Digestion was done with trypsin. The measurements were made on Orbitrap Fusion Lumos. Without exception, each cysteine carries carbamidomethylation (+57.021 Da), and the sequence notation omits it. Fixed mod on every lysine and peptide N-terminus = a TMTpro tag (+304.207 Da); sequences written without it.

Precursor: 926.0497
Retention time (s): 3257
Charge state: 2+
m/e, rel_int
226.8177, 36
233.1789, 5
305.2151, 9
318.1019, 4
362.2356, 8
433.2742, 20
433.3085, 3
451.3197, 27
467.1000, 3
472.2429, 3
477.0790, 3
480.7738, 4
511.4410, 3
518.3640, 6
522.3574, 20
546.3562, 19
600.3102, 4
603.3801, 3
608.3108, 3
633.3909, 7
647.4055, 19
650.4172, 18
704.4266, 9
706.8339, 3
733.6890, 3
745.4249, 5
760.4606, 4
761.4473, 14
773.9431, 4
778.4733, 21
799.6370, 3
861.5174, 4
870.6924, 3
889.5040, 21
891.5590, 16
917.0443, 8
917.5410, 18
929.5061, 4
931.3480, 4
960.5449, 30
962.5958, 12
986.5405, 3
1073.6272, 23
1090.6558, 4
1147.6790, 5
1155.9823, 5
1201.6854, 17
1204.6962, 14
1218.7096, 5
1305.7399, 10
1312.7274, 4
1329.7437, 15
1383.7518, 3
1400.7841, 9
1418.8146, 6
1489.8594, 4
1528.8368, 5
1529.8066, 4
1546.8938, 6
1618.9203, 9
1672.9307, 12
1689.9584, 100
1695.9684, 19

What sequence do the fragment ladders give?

Since the precursor at m/z 926.0497 has charge 2+, its neutral mass is 1850.085 Da.

y ladder as read from the C-terminus, with water plus a proton (19.018) as the base:
y1 451.3197: +432.3019 = K(+304.21)
y2 522.3574: +71.0377 = A
y3 650.4172: +128.0598 = Q
y4 778.4733: +128.0561 = Q
y5 891.5590: +113.0857 = L/I
y6 962.5958: +71.0368 = A
y7 1090.6558: +128.0600 = Q
y8 1147.6790: +57.0232 = G
y9 1204.6962: +57.0172 = G
y10 1305.7399: +101.0437 = T
y12 1489.8594: +184.1195 = a gap, perhaps A + L/I
Remainder from the last y ion to MH+: 361.23 = G with the terminal +304.21

b ladder as read from the N-terminus, with a proton (1.007) as the base:
b1 362.2356: +361.2283 = G with the terminal +304.21
b2 433.2742: +71.0386 = A
b3 546.3562: +113.0820 = L/I
b4 647.4055: +101.0493 = T
b5 704.4266: +57.0211 = G
b6 761.4473: +57.0207 = G
b7 889.5040: +128.0567 = Q
b8 960.5449: +71.0409 = A
b9 1073.6272: +113.0823 = L/I
b10 1201.6854: +128.0582 = Q
b11 1329.7437: +128.0583 = Q
b12 1400.7841: +71.0404 = A
Subtract the last b ion from the whole peptide (MH+, less water): 432.30 = K(+304.21)

Peptide match GALTGGQALQQAK; calc. mass 1850.087 Da. The mass differences alone cannot distinguish L from I.

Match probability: 0.99
Peak annotations:
mz,ion
960.54,b8
451.32,y1
1073.63,b9
778.47,y4
889.50,b7
522.36,y2
433.27,b2
647.41,b4
546.36,b3
650.42,y3
917.54,prec-NH3^2
1201.69,b10
891.56,y5
1329.74,b11
761.45,b6
1204.70,y9
962.60,y6
1305.74,y10
704.43,b5
1400.78,b12
305.22,whole tag
362.24,b1
917.04,prec-H2O^2
633.39,y3-NH3
518.36,a3
1147.68,y8
1489.86,y12
760.46,y4-H2O
1312.73,b11-NH3
1090.66,y7
1383.75,b12-NH3
433.31,y1-H2O